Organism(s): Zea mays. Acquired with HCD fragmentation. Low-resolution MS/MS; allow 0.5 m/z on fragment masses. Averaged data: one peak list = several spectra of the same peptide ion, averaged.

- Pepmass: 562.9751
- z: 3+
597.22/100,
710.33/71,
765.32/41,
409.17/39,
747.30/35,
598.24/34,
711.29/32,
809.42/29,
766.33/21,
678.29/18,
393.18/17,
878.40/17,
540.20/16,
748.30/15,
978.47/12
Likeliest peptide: AAHLGVESIVIGMPHR
Certainty: 99%
Runners-up: none in contention
Formula: C74H123N23O20S
Theoretical neutral mass: 1685.9035 Da
Intensity explained: 98%
Backbone bonds with an ion: 8 of 15
Order not fixed by the main ion series: A1-L4, G5-E7, P14-R16
Matched peaks: 409.17 is y3, 540.20 is y4, 597.22 is y5, 710.33 is y6, 809.42 is y7, 393.18 is b4, 678.29 is b7, 765.32 is b8, 878.40 is b9, 747.30 is b8-H2O, 598.24 is y5 M+1, 711.29 is y6 M+1, 748.30 is b8-H2O M+1, 766.33 is b8 M+1